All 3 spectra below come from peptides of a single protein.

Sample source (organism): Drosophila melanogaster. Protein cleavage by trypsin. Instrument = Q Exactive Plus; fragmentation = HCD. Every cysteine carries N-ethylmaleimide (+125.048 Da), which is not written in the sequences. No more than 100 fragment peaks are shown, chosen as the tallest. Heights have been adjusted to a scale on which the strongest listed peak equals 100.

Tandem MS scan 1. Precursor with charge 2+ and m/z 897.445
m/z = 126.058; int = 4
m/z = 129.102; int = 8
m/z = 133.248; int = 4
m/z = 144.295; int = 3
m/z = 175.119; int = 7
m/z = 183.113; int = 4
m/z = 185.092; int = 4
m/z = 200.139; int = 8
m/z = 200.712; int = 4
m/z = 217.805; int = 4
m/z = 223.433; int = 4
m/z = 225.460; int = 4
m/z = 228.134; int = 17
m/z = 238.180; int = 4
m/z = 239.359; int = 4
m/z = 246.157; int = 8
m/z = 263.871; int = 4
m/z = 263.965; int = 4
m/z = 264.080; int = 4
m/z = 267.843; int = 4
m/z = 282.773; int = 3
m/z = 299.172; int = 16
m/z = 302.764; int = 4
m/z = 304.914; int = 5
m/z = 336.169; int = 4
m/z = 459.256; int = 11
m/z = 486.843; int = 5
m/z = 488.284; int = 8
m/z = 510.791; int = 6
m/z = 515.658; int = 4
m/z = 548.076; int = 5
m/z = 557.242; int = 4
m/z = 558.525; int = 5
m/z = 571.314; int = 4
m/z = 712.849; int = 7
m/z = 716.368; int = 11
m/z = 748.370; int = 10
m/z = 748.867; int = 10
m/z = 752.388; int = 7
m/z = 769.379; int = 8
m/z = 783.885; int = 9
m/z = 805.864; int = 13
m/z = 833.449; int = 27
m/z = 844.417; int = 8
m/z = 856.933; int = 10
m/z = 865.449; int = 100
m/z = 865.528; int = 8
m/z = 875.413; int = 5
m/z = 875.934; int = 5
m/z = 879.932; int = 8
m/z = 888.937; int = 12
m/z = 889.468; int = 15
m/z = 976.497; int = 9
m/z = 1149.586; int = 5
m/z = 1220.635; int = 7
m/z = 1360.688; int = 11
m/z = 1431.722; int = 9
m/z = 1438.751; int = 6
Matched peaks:
865.45 parent-CH4SO++
228.13 b2+
299.17 b3+
889.47 y8+
888.94 parent-NH3++
716.37 y14-CH4SO++
1360.69 y13-CH4SO+
748.87 y14++ M+1
748.37 y14++
783.89 y15++
1431.72 y14-CH4SO+
200.14 a2+
488.28 y4+
246.16 y2+
712.85 y13++
175.12 y1+
1220.64 y11+
1149.59 y10+
557.24 b6-NH3+
Proposed peptide: NLAAGM(ox)AM(ox)ITGKDEIAR [almost certain]

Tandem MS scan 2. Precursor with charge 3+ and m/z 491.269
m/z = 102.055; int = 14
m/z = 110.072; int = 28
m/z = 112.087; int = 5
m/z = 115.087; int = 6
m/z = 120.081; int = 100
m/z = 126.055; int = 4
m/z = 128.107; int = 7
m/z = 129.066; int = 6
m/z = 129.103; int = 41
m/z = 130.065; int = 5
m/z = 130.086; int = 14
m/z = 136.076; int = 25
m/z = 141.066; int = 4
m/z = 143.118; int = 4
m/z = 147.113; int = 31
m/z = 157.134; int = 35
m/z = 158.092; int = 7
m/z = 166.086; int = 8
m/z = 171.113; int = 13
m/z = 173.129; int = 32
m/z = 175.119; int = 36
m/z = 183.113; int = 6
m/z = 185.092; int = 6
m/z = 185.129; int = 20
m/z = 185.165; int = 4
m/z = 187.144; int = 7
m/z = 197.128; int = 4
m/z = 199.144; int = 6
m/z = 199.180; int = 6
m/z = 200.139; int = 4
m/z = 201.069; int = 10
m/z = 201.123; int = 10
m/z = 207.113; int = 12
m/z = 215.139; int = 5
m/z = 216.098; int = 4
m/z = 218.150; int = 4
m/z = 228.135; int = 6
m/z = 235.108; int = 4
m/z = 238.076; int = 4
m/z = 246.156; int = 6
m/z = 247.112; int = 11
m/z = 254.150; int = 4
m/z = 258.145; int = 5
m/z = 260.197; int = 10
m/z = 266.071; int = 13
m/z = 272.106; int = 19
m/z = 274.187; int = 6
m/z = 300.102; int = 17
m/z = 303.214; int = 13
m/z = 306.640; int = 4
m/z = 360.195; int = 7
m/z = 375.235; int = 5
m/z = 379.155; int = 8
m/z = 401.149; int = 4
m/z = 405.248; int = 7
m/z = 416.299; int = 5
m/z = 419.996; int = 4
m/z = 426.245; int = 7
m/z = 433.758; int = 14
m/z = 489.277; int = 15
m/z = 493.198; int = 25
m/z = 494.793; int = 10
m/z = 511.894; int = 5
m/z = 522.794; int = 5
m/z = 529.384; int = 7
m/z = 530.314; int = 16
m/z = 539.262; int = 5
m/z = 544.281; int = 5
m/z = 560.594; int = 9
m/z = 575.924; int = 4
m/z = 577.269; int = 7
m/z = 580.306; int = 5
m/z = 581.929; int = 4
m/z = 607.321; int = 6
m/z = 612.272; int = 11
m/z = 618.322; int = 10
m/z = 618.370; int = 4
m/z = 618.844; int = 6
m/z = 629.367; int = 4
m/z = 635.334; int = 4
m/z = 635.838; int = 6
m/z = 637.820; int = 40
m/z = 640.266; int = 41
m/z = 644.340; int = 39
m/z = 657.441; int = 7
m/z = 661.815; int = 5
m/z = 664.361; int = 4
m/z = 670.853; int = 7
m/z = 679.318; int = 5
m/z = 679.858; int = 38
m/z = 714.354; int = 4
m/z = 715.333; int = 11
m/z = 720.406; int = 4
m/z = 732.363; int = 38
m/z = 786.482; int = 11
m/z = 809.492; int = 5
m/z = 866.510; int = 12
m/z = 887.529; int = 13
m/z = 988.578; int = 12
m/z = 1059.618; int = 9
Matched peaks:
129.10 y1-H2O+
644.34 y10++
679.86 y11++
157.13 a2+
147.11 y1+
185.13 b2+
530.31 y9++
130.09 y1-NH3+
102.06 imm(E)
887.53 y7+
303.21 y2+
988.58 y8+
786.48 y6+
494.79 y8++
1059.62 y9+
657.44 y5+
670.85 y11-H2O++
529.38 y4+
112.09 imm(R-NH3)
416.30 y3+
200.14 y3-NH3++
401.15 internal CAT
635.33 y10-H2O++
Proposed peptide: IACATTEQIIRK [almost certain]

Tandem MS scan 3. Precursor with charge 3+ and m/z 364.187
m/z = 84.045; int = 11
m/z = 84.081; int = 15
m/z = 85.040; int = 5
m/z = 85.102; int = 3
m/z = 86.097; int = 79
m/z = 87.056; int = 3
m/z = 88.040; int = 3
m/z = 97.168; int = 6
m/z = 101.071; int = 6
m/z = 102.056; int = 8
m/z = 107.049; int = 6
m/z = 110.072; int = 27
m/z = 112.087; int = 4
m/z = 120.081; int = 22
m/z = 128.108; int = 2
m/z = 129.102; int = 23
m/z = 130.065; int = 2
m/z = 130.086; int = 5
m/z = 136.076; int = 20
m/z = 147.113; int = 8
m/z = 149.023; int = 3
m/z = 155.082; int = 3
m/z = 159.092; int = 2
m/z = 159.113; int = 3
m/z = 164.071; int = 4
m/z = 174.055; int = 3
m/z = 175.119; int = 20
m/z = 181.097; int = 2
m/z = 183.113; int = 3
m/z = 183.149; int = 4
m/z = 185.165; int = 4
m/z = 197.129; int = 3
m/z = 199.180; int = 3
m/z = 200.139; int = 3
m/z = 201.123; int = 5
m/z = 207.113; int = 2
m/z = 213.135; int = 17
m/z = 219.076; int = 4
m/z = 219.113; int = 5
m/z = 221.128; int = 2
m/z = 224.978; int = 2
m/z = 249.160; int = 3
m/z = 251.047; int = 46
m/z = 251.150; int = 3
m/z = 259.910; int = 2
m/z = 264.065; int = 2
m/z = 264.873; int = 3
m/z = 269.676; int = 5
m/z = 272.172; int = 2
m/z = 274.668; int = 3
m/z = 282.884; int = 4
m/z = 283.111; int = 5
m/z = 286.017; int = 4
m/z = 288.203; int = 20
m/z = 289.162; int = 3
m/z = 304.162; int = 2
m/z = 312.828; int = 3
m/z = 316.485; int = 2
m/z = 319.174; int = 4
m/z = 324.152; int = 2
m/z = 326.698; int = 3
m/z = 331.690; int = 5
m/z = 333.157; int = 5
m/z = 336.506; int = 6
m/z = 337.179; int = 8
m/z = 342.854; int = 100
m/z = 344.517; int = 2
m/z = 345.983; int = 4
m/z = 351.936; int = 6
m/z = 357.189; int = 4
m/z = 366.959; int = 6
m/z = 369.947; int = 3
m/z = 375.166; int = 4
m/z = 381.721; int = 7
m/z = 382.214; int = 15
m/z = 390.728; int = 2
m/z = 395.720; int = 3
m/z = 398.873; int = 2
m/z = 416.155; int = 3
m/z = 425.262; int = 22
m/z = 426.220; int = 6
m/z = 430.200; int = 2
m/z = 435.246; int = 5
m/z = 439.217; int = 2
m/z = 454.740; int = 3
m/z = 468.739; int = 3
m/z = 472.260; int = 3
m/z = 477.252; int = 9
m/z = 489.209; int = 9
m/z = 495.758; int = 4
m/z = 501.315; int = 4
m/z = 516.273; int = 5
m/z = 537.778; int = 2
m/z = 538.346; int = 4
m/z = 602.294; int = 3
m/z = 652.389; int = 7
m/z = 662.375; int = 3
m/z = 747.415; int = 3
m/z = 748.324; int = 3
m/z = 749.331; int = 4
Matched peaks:
342.85 parent-CH4SO+++
86.10 imm(L/I)
110.07 imm(H)
425.26 y3+
288.20 y2+
136.08 imm(Y)
175.12 y1+
213.14 y3++
382.21 y6-NH3++
84.05 imm(Q-NH3)
489.21 b4-CH4SO+
652.39 y5+
101.07 imm(Q)
283.11 a2+
269.68 y4++
112.09 imm(R-NH3)
375.17 b3-CH4SO+
538.35 y4+
87.06 imm(N)
602.29 b5-CH4SO+
326.70 y5++
472.26 y7++
390.73 y6++
Proposed peptide: M(ox)YQNIHLR [almost certain]

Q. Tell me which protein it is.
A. Not1, isoform H (Not1, A0A0B4LEZ3).